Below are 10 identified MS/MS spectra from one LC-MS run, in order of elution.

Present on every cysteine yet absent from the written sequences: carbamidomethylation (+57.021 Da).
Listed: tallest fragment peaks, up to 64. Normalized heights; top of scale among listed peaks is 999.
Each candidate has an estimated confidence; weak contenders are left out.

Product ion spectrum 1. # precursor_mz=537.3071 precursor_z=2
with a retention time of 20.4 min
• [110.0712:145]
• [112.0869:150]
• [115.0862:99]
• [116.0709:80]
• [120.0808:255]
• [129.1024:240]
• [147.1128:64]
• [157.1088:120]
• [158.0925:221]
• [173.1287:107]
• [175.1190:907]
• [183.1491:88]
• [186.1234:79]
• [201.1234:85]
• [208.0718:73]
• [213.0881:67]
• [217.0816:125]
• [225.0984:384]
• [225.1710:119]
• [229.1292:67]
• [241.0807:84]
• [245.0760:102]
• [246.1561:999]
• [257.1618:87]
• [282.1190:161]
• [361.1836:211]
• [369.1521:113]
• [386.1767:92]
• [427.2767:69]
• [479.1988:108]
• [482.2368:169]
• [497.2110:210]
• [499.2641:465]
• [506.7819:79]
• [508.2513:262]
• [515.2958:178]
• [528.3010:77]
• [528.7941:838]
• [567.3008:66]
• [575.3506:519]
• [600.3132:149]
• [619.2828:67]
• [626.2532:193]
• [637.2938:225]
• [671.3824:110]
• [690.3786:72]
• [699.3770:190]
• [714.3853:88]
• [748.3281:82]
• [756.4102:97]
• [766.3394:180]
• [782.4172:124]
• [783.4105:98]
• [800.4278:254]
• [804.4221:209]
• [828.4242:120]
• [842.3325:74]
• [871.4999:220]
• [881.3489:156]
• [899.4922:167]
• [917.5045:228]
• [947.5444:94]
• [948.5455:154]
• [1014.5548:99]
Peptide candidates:
  RLNDTVTVR (confidence 0.99)
Monoisotopic mass: 1072.5989 Da; Protein: E3 ubiquitin-protein ligase RNF213 (RNF213, Q63HN8); Order taken from the database: none
Assignments: 112.0869 immonium R-NH3; 157.1088 y1-H2O; 158.0925 y1-NH3; 173.1287 int TV-CO; 175.1190 y1; 201.1234 int TV; 217.0816 int DT; 257.1618 y2-NH3; 482.2368 b4-NH3; 499.2641 b4; 528.3010 precursor-H2O++; 528.7941 precursor-NH3++; 575.3506 y5; 600.3132 b5; 671.3824 a6; 690.3786 y6; 699.3770 b6; 782.4172 b7-H2O; 800.4278 b7; 804.4221 y7; 871.4999 a8; 899.4922 b8; 917.5045 y8

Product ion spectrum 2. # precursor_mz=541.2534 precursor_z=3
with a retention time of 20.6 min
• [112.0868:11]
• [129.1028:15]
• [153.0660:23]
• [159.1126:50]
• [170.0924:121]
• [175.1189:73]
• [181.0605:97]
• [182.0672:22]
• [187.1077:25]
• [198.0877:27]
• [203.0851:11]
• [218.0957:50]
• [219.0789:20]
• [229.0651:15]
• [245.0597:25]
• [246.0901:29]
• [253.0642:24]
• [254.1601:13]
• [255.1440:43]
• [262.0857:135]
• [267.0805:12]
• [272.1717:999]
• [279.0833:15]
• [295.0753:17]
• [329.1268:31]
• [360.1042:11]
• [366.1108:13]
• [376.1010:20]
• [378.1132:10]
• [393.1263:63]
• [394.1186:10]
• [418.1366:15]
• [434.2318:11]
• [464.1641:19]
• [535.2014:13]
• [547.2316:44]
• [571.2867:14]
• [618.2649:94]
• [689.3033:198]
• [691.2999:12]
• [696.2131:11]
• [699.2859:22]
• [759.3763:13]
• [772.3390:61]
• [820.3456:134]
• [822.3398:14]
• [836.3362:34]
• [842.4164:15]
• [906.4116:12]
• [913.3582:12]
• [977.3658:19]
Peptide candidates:
  VSVDESVM[Oxidation]STHSTAR (confidence 0.90)
Monoisotopic mass: 1620.7413 Da; Protein: Protocadherin Fat 1 (FAT1, Q14517); Order taken from the database: V1-S2, V3-V7, S9-T10, S12-A14
Assignments: 112.0868 immonium R-NH3; 159.1126 a2; 175.1189 y1; 187.1077 b2; 434.2318 y4; 571.2867 y5; 759.3763 y7; 842.4164 y8-CH4SO; 906.4116 y8
Probably mixed in: NM[Oxidation]MAACDPR, charge 2, m/z 541.21; its peaks: 262.0857 b2; 272.1717 y2; 393.1263 b3; 464.1641 b4; 535.2014 b5; 547.2316 y4; 618.2649 y5; 689.3033 y6; 820.3456 y7

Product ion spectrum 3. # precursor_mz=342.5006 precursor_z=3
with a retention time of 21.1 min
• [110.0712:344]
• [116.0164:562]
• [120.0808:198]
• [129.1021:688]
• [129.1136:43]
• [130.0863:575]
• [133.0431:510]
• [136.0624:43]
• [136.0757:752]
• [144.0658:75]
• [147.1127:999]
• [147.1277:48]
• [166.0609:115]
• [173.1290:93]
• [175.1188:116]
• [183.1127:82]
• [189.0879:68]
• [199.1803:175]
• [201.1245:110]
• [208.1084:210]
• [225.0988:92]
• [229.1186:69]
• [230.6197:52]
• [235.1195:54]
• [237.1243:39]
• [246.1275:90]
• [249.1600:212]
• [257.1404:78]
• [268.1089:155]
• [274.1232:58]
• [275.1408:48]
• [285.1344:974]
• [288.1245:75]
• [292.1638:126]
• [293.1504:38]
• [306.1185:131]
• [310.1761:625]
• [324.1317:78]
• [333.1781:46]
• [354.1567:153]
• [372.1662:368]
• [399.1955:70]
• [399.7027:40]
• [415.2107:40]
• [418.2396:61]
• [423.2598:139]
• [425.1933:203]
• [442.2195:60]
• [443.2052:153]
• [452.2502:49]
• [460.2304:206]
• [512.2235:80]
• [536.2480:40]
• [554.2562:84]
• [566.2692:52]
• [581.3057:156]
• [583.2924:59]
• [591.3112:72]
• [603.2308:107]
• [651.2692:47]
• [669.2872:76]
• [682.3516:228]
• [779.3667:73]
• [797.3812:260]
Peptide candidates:
  FHSACLYK (confidence 0.99)
Monoisotopic mass: 1024.4800 Da; Protein: E3 ubiquitin-protein ligase listerin (LTN1, O94822); Order taken from the database: F1-H2
Assignments: 110.0712 immonium H; 120.0808 immonium F; 129.1021 y1-H2O; 130.0863 y1-NH3; 133.0431 immonium C(cam); 136.0757 immonium Y; 147.1127 y1; 225.0988 int HS; 246.1275 int CL-CO; 257.1404 a2; 274.1232 int CL; 285.1344 b2; 292.1638 y2-H2O; 293.1504 y2-NH3; 310.1761 y2; 354.1567 b3-H2O; 372.1662 b3; 415.2107 a4; 423.2598 y3; 425.1933 b4-H2O; 443.2052 b4; 566.2692 y4-NH3; 583.2924 y4; 603.2308 b5
Probably mixed in: LLDTYRDK, charge 3, m/z 341.85; its peaks: 418.2396 y3; 581.3057 y4; 682.3516 y5; 797.3812 y6

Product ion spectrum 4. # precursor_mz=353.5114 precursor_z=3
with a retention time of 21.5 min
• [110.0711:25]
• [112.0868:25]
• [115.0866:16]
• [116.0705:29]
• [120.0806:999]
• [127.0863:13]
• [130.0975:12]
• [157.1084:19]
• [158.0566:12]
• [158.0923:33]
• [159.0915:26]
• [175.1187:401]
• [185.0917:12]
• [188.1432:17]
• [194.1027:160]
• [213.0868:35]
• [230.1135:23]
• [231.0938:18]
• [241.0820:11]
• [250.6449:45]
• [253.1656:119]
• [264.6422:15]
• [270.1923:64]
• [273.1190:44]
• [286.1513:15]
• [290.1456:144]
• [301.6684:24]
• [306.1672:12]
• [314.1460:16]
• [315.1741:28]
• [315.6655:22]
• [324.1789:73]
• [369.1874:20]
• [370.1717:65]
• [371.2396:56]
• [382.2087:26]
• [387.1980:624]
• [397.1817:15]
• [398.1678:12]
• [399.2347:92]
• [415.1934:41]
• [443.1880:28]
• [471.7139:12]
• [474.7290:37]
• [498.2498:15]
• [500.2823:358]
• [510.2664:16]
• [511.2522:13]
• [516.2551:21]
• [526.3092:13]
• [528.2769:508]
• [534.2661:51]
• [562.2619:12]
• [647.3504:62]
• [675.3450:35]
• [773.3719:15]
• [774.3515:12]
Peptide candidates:
  VWSCHTLR (confidence 0.90)
Monoisotopic mass: 1057.5127 Da; Protein: NEDD4-like E3 ubiquitin-protein ligase WWP2 (WWP2, O00308); Order taken from the database: V1-W2, S3-C4, H5-L7
Assignments: 110.0711 immonium H; 112.0868 immonium R-NH3; 157.1084 y1-H2O; 158.0923 y1-NH3; 159.0915 immonium W; 175.1187 y1; 270.1923 y2-H2O; 286.1513 b2; 371.2396 y3-H2O; 471.7139 y7-NH3++; 526.3092 y4; 773.3719 y6

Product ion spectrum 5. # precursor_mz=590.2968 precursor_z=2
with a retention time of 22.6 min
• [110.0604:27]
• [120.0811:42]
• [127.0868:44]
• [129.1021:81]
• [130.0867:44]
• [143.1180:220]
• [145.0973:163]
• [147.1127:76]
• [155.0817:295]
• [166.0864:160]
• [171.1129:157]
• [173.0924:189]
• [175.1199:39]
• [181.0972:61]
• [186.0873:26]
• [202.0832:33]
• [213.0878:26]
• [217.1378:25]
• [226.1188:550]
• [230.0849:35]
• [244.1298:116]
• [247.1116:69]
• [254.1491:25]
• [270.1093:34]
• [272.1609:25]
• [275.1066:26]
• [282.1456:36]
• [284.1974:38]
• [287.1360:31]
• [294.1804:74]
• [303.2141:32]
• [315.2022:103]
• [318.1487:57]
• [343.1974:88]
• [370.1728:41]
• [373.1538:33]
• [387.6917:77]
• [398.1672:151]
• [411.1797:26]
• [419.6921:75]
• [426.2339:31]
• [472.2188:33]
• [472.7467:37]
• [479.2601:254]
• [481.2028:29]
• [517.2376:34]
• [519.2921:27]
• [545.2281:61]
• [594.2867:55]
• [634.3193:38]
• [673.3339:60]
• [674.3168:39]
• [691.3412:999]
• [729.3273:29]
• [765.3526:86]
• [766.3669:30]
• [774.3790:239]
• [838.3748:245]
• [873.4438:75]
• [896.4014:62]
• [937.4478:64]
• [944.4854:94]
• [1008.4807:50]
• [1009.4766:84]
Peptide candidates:
  AVLMMDSEKR (confidence 0.90)
Monoisotopic mass: 1178.5788 Da; Protein: E3 ubiquitin-protein ligase NEDD4 (NEDD4, P46934); Order taken from the database: A1-V2, S7-E8
Assignments: 143.1180 a2; 171.1129 b2; 175.1199 y1; 284.1974 b3; 303.2141 y2; 519.2921 y4; 634.3193 y5; 765.3526 y6; 896.4014 y7; 1009.4766 y8
Probably mixed in: ATAVM[Oxidation]PDGQFK, charge 2, m/z 590.79; its peaks: 147.1127 y1; 173.0924 b2; 244.1298 b3; 294.1804 y2; 343.1974 b4; 479.2601 y4; 594.2867 y5; 691.3412 y6; 838.3748 y7; 937.4478 y8; 1008.4807 y9

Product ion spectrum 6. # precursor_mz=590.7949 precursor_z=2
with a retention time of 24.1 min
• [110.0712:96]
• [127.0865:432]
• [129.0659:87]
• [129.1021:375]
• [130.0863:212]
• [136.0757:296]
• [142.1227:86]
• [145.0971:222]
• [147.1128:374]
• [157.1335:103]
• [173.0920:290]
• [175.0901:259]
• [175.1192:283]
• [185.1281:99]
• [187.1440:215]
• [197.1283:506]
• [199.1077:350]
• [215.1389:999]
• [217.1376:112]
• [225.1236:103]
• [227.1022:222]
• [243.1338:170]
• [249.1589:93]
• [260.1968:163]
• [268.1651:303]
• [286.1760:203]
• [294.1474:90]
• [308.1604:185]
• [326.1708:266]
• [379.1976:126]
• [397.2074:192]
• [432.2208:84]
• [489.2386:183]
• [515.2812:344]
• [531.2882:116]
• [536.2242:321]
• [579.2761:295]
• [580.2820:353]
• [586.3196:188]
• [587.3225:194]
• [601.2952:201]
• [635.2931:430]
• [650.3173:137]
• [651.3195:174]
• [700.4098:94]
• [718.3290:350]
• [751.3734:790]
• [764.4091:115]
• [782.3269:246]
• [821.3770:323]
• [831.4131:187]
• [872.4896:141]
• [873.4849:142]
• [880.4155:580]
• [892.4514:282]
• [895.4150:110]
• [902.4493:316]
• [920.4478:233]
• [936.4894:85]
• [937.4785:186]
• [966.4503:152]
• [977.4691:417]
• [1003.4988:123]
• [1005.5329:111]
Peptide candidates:
  ITALM[Oxidation]VSCNR (confidence 0.99)
Monoisotopic mass: 1179.5740 Da; Protein: C-Jun-amino-terminal kinase-interacting protein 4 (SPAG9, O60271); Order taken from the database: I1-T2, S7-N9
Assignments: 175.1192 y1; 187.1440 a2; 197.1283 b2-H2O; 215.1389 b2; 268.1651 b3-H2O; 286.1760 b3; 536.2242 y4; 635.2931 y5; 718.3290 y6-CH4SO; 782.3269 y6; 831.4131 y7-CH4SO; 895.4150 y7; 902.4493 y8-CH4SO; 966.4503 y8; 1003.4988 y9-CH4SO

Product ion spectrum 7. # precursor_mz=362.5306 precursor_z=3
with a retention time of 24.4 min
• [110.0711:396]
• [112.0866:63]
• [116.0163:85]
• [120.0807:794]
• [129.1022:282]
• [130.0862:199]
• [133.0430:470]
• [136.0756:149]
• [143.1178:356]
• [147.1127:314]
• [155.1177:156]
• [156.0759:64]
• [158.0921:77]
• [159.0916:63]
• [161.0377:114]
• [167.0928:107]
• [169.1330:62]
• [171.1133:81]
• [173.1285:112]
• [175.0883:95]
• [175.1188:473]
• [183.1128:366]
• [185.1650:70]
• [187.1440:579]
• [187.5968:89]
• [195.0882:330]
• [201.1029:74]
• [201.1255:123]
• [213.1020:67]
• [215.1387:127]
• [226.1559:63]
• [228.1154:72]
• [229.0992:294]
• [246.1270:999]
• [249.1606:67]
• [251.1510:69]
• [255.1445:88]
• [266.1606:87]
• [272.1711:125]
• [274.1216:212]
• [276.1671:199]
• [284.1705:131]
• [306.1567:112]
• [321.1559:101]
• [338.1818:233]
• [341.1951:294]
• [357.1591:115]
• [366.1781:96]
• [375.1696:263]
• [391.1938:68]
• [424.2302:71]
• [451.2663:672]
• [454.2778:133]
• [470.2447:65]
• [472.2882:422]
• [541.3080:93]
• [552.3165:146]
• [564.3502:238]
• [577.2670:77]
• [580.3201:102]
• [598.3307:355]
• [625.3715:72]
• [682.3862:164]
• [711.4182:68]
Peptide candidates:
  CLTLGSLGHK (confidence 0.99)
Monoisotopic mass: 1084.5699 Da; Protein: E3 ubiquitin-protein ligase RNF213 (RNF213, Q63HN8); Order taken from the database: C1-L2
Assignments: 110.0711 immonium H; 129.1022 y1-H2O; 130.0862 y1-NH3; 133.0430 a1; 147.1127 y1; 246.1270 a2; 266.1606 y2-H2O; 274.1216 b2; 284.1705 y2; 341.1951 y3; 357.1591 b3-H2O; 375.1696 b3; 454.2778 y4; 470.2447 b9++; 541.3080 y5; 580.3201 y6-H2O; 598.3307 y6; 711.4182 y7

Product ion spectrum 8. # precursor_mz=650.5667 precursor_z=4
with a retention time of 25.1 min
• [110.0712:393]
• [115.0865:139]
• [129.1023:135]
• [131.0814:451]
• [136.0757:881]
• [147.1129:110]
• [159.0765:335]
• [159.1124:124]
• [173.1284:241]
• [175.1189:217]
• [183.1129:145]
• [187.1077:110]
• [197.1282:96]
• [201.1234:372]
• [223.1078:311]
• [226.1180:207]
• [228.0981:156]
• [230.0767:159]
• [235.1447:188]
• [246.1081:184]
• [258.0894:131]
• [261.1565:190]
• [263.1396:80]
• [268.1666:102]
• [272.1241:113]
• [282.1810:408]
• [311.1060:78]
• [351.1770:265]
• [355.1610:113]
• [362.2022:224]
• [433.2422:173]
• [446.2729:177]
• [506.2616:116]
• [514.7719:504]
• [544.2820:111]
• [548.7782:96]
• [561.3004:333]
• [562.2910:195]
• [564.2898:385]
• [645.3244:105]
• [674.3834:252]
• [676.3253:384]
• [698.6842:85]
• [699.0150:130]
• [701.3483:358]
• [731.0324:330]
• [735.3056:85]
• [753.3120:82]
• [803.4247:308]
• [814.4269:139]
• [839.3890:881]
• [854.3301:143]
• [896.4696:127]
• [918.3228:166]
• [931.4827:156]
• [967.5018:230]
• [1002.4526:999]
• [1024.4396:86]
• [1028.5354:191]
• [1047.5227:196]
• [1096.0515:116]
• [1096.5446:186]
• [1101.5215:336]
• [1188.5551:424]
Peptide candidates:
  SASYPCAAPRPGAPETTALHGGFQR (confidence 0.90)
Monoisotopic mass: 2598.2398 Da; Protein: Autophagy-related protein 9A (ATG9A, Q7Z3C6); Order taken from the database: S1-A2, P9-E15, T16-A18, G21-Q24
Assignments: 110.0712 immonium H; 131.0814 a2; 136.0757 immonium Y; 159.0765 b2; 175.1189 y1; 226.1180 int PGA; 228.0981 b3-H2O; 246.1081 b3; 351.1770 y6++; 355.1610 int GAPE; 544.2820 y10++; 564.2898 y5; 698.6842 y20+++; 699.0150 y20+++ 13C; 701.3483 y6; 731.0324 y21+++; 814.4269 y7; 896.4696 y17++; 967.5018 y19++; 1047.5227 y20++; 1096.0515 y21++; 1096.5446 y21++ 13C
Probably mixed in: ISVYYNEATGGK, charge 2, m/z 651.32; its peaks: 147.1129 y1; 201.1234 b2; 261.1565 y3; 362.2022 y4; 433.2422 y5; 676.3253 y7; 839.3890 y8; 1002.4526 y9; 1101.5215 y10; 1188.5551 y11

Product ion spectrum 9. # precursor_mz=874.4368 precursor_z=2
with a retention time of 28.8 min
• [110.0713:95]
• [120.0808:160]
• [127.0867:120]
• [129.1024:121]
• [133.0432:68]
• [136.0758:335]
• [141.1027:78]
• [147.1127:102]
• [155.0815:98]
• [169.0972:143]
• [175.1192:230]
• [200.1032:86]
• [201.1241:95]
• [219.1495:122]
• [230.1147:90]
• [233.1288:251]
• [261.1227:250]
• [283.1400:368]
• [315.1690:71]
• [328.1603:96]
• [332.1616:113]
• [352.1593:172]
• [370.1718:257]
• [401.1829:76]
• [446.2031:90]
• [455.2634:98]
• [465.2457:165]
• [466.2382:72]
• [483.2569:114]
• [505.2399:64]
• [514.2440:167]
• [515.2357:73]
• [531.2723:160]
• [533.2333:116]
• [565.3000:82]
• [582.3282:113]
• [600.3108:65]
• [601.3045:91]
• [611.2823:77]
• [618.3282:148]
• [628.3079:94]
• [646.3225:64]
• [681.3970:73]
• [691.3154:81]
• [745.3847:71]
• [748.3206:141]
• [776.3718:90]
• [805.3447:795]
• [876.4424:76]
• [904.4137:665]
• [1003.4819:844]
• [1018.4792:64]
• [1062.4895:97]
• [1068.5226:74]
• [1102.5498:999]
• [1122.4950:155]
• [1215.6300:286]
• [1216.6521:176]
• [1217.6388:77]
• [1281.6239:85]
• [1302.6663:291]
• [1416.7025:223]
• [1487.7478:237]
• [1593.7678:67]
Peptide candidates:
  YPANSIVVVGGCPVCR (confidence 0.99)
Monoisotopic mass: 1746.8545 Da; Protein: Membrane protein BRI3 (BRI3, O95415); Order taken from the database: Y1-P2, G11-C12, P13-C15
Assignments: 133.0432 immonium C(cam); 136.0758 immonium Y; 141.1027 int PA-CO; 169.0972 int PA; 175.1192 y1; 201.1241 int SI; 233.1288 a2; 261.1227 b2; 283.1400 int PAN; 315.1690 int NSI; 332.1616 b3; 370.1718 int PANS; 446.2031 b4; 483.2569 int PANSI; 505.2399 a5; 514.2440 y4-NH3; 531.2723 y4; 533.2333 b5; 582.3282 int PANSIV; 618.3282 a6; 628.3079 b6-H2O; 646.3225 b6; 745.3847 b7; 748.3206 y6; 805.3447 y7; 904.4137 y8; 1003.4819 y9; 1102.5498 y10; 1215.6300 y11; 1302.6663 y12; 1416.7025 y13; 1487.7478 y14

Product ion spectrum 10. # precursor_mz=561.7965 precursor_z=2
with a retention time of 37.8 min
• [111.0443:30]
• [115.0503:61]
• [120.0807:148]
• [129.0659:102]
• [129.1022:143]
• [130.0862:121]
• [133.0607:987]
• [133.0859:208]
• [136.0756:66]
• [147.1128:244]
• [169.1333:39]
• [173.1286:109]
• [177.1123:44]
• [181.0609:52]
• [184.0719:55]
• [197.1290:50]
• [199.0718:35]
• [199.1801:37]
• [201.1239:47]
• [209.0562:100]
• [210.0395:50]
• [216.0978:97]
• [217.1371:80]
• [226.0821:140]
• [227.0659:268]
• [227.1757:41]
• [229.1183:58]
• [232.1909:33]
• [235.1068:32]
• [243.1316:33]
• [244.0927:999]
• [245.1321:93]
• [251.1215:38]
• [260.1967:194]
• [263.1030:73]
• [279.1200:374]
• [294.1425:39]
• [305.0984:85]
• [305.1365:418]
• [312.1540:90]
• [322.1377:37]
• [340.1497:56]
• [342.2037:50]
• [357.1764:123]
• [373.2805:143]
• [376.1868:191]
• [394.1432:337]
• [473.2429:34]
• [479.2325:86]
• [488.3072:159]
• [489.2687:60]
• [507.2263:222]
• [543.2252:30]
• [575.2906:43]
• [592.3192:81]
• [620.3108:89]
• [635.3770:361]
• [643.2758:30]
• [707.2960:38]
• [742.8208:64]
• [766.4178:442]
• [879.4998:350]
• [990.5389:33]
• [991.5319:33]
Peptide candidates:
  DQLMFDLLK (confidence 0.99)
Monoisotopic mass: 1121.5791 Da; Protein: Dual E2 ubiquitin-conjugating enzyme/E3 ubiquitin-protein ligase BIRC6 (BIRC6, Q9NR09); Order taken from the database: D1-Q2
Assignments: 120.0807 immonium F; 129.1022 y1-H2O; 130.0862 y1-NH3; 147.1128 y1; 199.1801 int LL-CO; 201.1239 int DL-CO; 216.0978 a2; 217.1371 int LM-CO; 226.0821 b2-H2O; 227.0659 b2-NH3; 227.1757 int LL; 229.1183 int DL; 235.1068 int FD-CO; 244.0927 b2; 245.1321 int LM; 260.1967 y2; 263.1030 int FD; 340.1497 b3-NH3; 342.2037 int DLL; 357.1764 b3; 373.2805 y3; 376.1868 int FDL; 394.1432 int MFD; 488.3072 y4; 489.2687 int FDLL; 507.2263 int LMFD; 635.3770 y5; 766.4178 y6; 879.4998 y7; 990.5389 y8-NH3

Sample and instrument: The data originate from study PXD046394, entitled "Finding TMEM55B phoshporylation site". This one is from Homo sapiens. Sample conditions: strain: U2OS; material: cells; genotype: TMEM55B wild type-GFP expression (adenovirus); extract: GFP pull-down, gel band, chymotrypsin digest. Measured on Orbitrap Fusion Lumos (HCD).